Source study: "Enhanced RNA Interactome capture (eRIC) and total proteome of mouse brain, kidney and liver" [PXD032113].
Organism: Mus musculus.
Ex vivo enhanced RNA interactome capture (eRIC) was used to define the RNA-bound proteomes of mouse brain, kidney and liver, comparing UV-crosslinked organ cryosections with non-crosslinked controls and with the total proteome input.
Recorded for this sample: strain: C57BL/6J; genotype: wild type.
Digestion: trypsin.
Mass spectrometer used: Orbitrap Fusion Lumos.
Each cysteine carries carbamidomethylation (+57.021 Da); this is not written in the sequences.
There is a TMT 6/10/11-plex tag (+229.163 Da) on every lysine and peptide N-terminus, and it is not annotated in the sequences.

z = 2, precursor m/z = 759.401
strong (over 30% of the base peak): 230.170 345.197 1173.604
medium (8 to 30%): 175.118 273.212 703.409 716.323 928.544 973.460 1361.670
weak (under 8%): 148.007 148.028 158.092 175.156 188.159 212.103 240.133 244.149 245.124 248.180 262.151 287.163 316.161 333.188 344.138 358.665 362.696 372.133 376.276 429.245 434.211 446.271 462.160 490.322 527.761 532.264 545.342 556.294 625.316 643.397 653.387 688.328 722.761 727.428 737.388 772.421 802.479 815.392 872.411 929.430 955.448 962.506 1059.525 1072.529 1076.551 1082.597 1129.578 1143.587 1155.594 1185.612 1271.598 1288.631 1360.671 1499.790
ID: DPNCVGTVLASR
Confidence: near certain
Theoretical neutral mass: 1516.7871 Da
Explained intensity: 65%
Precursor neutral mass: 1516.787 Da
Residues whose order the peaks leave open: none
Annotated peaks: y1+ = 175.12, y2+ = 262.15, y3+ = 333.19, y4+ = 446.27, y5+ = 545.34, y7+ = 703.41, y8+ = 802.48, y9+ = 962.51, y10+ = 1076.55, y11+ = 1173.60, b1+ = 345.20, b3+ = 556.29, b4+ = 716.32, b5+ = 815.39, b6+ = 872.41, b7+ = 973.46, b8+ = 1072.53, b9+ = 1185.61, y1-NH3+ = 158.09, y2-NH3+ = 245.12, y3-NH3+ = 316.16, y4-NH3+ = 429.25, y10-NH3+ = 1059.53, y11-H2O+ = 1155.59, b7-H2O+ = 955.45, a4+ = 688.33, int PN = 212.10, int PNC = 372.13, whole tag = 230.17